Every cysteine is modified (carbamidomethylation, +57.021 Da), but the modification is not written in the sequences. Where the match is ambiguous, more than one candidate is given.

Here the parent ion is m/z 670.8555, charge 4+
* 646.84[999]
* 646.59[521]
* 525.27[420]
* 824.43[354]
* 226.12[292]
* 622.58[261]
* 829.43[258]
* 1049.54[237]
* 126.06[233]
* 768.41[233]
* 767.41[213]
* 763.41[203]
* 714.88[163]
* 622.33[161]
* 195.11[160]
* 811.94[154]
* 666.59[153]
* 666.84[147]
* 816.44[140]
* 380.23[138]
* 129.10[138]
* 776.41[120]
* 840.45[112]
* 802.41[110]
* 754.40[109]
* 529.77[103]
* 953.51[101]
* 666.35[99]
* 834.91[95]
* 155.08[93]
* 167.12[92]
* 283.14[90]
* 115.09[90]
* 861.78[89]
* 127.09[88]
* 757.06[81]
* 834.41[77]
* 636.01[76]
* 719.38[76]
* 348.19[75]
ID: PPPQGGNKPQGPPPPGKPQGPPPQGGSK
Reliability: 90%
Modifications: none | Elemental formula: C119H186N36O35 | Monoisotopic mass: 2679.3881 Da | Mass error: +1.8 ppm | Bonds covered: 12 of 27 | Protein match: Basic salivary proline-rich protein 2 (PRB2, P02812) | Measured neutral mass: 2679.393 Da | Order not shown by the fragments: P3-Q4, G5-K8, P9-Q10, P14-K17, P18-Q19, P21-Q24, G25-K28
Ions assigned:
* 646.84[999] [y27++++ M+1]
* 646.59[521] [y27++++]
* 525.27[420] [y11++]
* 824.43[354] [y9]
* 226.12[292] [int PQ]
* 622.58[261] [y26++++ M+1]
* 829.43[258] [y26+++]
* 1049.54[237] [y11]
* 126.06[233] [?]
* 768.41[233] [?]
* 767.41[213] [y8]
* 763.41[203] [y16++]
* 714.88[163] [y15++]
* 622.33[161] [y26++++]
* 195.11[160] [b2]
* 811.94[154] [y17++]
* 666.59[153] [?]
* 666.84[147] [b14-NH3++]
* 816.44[140] [b17++]
* 380.23[138] [int PPGK]
* 129.10[138] [y1-H2O]
* 776.41[120] [b8]
* 840.45[112] [y18++]
* 802.41[110] [?]
* 754.40[109] [y24+++]
* 529.77[103] [b11++]
* 953.51[101] [?]
* 666.35[99] [?]
* 834.91[95] [?]
* 155.08[93] [int GP]
* 167.12[92] [a2]
* 283.14[90] [int PQG]
* 115.09[90] [?]
* 861.78[89] [?]
* 127.09[88] [int GP-CO]
* 757.06[81] [?]
* 834.41[77] [?]
* 636.01[76] [?]
* 719.38[76] [?]
* 348.19[75] [y4]

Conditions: Derived from Homo sapiens. Conditions of this sample: material: stimulated saliva; extract: LysC and trypsin digest; method: nano-LC C18 reversed phase, Q Exactive HF, top12 DDA HCD. Fragmentation type: HCD.